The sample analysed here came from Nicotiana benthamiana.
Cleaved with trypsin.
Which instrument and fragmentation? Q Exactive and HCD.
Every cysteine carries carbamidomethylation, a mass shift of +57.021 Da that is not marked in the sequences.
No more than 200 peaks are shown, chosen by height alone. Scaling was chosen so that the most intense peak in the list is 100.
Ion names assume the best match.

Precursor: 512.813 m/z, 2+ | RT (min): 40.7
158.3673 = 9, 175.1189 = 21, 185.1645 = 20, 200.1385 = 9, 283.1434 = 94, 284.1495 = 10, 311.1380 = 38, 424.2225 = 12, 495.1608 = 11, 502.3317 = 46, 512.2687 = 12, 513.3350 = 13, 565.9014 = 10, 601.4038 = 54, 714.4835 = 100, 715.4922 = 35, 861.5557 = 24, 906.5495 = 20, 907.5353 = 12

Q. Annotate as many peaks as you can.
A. 175.1189 y1 +R | 502.3317 y4 +LTL | 601.4038 y5 +V | 714.4835 y6 +L | 861.5557 y7 +F | 311.1380 b2 +YF | 424.2225 b3 +L | 283.1434 a2 | 284.1495 a2 13C | 715.4922 y6 13C

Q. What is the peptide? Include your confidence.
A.
1) YFLVLTLR (prob. 99%)

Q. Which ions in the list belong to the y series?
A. y1, y4, y5, y6 and y7.

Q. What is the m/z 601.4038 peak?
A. m/z 601.4038: y5, the last 5 residues (VLTLR), charge 1+.